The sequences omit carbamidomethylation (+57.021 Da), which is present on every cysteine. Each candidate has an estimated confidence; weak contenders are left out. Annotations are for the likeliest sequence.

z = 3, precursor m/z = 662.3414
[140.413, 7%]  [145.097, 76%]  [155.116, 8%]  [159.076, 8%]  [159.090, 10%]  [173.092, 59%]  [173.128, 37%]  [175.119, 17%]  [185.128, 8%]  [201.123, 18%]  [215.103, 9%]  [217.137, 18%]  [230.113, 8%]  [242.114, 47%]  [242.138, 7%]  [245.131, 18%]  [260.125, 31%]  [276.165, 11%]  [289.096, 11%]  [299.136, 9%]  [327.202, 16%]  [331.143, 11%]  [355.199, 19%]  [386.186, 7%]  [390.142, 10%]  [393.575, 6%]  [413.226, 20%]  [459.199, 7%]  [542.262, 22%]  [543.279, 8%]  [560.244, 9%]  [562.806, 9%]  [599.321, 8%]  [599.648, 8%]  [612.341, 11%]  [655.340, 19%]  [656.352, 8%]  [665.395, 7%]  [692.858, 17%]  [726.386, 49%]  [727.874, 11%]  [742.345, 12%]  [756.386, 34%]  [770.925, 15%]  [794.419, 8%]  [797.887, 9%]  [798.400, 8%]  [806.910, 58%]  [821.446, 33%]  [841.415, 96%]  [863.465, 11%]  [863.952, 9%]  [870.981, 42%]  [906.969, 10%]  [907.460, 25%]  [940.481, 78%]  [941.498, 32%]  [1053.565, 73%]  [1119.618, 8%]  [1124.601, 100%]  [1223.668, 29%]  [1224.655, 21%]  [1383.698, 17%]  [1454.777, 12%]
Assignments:
175.119: y1 +R
276.165: y2 +T
413.226: y3 +H
542.262: y4 +E
726.386: y6 +AI
841.415: y7 +D
940.481: y8 +V
1053.565: y9 +L
1124.601: y10 +A
562.806: y10^2+
1223.668: y11 +V
612.341: y11^2+
1383.698: y12 +C
727.874: y13^2+ +A
756.386: y14^2+ +G
806.910: y15^2+ +T
863.465: y16^2+ +I
906.969: y17^2+ +S
173.092: b2 +TA
260.125: b3 +S
798.400: y15-NH3^2+
242.114: b3-H2O
355.199: b4-H2O
145.097: a2
159.076: internal AS
173.128: internal SI-CO
185.128: internal AL
201.123: internal SI
215.103: internal VD
230.113: internal TGA
289.096: internal GAC
331.143: internal ACV
390.142: internal TGAC
Peptide matches:
1) TASITGACVALVDAIEHTR: very high
Monoisotopic mass: 1984.0048 Da; Precursor error: -1.2 ppm; Bond coverage: 16 of 18; Measured neutral mass: 1984.002 Da; Order not fixed by the main ion series: T1-A2, A14-I15

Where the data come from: For digestion, trypsin was used. Fragmentation: HCD; instrument: Q Exactive HF.